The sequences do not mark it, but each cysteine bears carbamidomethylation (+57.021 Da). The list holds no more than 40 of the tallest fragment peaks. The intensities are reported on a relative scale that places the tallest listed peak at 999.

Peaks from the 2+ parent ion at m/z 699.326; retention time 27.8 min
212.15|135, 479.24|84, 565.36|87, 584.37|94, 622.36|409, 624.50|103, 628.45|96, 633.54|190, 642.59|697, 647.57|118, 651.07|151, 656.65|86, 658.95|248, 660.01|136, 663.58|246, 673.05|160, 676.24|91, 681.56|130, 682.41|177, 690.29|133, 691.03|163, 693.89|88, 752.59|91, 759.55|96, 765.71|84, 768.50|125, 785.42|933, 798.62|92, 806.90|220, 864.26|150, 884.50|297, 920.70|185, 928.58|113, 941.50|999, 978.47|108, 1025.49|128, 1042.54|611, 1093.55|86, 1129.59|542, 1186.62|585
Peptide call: NPGSTGVYGFQDR (confidence 0.99)
Modifications: none
Chemical formula: C60H88N18O21
Share of listed intensity explained: 62%
Bond coverage: 9 of 12
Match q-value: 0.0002
Observed mass: 1396.637 Da
Peak assignments: y8 941.50; y6 785.42; y12 2+ 642.59; y9 1042.54; y11 1186.62; y10 1129.59; y5 622.36; y7 884.50; y12-H2O 2+ 633.54; b2 212.15; precursor-H2O 2+ 690.29; y9-NH3 1025.49; y4 565.36

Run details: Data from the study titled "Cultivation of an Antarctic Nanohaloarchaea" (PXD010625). The sample: run type: fraction series; organism: Candidatus Nanohaloarchaeum antarcticus with Halorubrum lacusprofundi (enrichment co-culture); material: cells (whole cell protein extract); extract: SDS-PAGE gel slice, in-gel trypsin digest; fraction: gel slice 52-95 kDa. Proteins were subjected to digestion with trypsin. Measured on Orbitrap Fusion Lumos. Fragment tolerance: 0.5 m/z.